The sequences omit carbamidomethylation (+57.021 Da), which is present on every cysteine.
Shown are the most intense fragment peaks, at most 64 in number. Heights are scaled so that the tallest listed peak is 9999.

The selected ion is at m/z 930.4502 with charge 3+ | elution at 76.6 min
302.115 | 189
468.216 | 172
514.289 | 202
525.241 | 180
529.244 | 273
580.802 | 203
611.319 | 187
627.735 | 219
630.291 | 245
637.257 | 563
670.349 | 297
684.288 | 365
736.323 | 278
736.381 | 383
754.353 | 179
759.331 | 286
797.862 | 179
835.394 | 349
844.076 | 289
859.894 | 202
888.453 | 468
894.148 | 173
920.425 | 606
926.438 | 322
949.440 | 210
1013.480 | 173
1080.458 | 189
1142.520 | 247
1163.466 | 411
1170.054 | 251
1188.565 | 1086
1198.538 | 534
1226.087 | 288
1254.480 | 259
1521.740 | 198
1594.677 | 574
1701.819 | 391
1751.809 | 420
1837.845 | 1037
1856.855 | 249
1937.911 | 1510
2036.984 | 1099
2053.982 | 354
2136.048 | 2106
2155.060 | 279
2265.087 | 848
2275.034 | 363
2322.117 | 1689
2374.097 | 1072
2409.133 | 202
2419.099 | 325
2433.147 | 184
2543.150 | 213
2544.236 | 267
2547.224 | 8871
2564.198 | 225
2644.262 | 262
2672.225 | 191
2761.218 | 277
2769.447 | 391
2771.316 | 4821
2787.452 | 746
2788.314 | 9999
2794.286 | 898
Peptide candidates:
- (-17.03)-QNPQGEVVVSNGYFVHYFAPSDVPR (fairly high, 90%)
PTMs: cyclisation to pyroglutamate on the N-terminus
Chemical formula: C128H181N33O38
Theoretical neutral mass: 2788.3245 Da
Precursor mass error: +1.5 ppm
Assignments: 670.349 is y6, 888.453 is y8, 1188.565 is y10, 2053.982 is y18, 1170.054 is y21++, 637.257 is b6, 736.323 is b7, 835.394 is b8, 2419.099 is b22, 1751.809 is y15-NH3, 1837.845 is y16-H2O, 1937.911 is y17-NH3, 2036.984 is y18-NH3, 2136.048 is y19-NH3, 2265.087 is y20-NH3, 2322.117 is y21-NH3, 2547.224 is y23-NH3

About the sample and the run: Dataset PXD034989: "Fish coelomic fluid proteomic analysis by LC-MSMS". Proteins were subjected to digestion with trypsin. Analysis was carried out on timsTOF Pro.